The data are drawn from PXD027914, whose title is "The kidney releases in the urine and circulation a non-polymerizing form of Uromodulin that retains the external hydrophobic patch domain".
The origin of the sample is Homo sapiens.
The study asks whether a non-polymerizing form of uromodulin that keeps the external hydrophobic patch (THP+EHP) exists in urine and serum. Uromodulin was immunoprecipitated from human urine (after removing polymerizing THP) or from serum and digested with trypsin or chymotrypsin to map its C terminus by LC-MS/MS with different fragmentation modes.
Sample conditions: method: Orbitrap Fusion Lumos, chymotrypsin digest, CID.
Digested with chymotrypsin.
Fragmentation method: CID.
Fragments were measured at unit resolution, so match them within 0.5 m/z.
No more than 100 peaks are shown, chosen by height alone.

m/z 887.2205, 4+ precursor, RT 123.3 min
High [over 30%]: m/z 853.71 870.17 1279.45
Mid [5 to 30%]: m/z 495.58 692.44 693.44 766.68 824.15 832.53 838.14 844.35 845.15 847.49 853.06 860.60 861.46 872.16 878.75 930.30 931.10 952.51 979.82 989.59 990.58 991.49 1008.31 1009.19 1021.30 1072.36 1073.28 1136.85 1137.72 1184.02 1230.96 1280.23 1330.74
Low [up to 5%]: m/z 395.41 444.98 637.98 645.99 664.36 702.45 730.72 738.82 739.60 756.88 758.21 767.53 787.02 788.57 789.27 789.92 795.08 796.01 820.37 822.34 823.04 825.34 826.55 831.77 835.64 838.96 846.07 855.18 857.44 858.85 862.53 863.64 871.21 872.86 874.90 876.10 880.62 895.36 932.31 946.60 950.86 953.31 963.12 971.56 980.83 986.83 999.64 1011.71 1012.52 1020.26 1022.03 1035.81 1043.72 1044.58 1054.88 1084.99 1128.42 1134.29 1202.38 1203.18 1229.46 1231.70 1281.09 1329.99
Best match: DRLPPLPVTPGMEGAGVVIAVGEGVSDRKAGDRVM
Confidence: very high
Monoisotopic mass: 3544.8494 Da | Precursor mass error: +1.0 ppm | From protein: Synaptic vesicle membrane protein VAT-1 homolog (VAT1, Q99536) | Protein's organism: Homo sapiens | Termini: one end was not made by the enzyme | Stretches of unproven order: D1-L6, P7-T9, P10-M12, G14-A15, G16-V17, V18-M35
Peak identities: y(18)²⁺ 930.30, y(20)²⁺ 1008.31, y(22)²⁺ 1072.36, y(23)²⁺ 1136.85, y(26)²⁺ 1279.45, y(26)³⁺ 853.06, y(29)³⁺ 952.51, b(6) 692.44, b(9) 989.59, a(8) 860.60, b(6)+i 693.44, b(9)+i 990.58